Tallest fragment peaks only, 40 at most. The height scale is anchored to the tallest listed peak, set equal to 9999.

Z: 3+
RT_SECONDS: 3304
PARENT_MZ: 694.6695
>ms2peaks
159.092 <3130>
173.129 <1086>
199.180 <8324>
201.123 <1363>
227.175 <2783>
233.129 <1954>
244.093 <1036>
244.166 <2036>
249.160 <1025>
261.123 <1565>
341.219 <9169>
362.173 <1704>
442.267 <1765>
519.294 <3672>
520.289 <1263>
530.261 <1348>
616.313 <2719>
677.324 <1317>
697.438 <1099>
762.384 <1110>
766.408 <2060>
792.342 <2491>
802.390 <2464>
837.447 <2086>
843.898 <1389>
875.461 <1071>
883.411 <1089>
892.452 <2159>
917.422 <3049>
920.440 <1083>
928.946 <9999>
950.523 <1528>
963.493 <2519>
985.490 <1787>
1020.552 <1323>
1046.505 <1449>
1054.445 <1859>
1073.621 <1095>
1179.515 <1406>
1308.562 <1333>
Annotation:
244.166  y2
341.219  y3
442.267  y4
616.313  y5
802.390  y6
917.422  y7
1179.515  y9
1308.562  y10
227.175  b2
199.180  a2
233.129  int. PY-CO
261.123  int. PY
362.173  int. PYT
159.092  W immonium
Sequence: LIPYTSVEDFDWC(pam)TPPK, 90%
Modifications: propionamide on C13 | Cleavages seen: 9 of 16 | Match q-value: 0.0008 | Species: Homo sapiens | Measured neutral mass: 2080.987 Da

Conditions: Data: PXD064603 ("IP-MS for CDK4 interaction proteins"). Taxon: Homo sapiens. The proteins underwent trypsin digestion. Acquisition details: instrument Orbitrap Fusion Lumos, fragmentation HCD.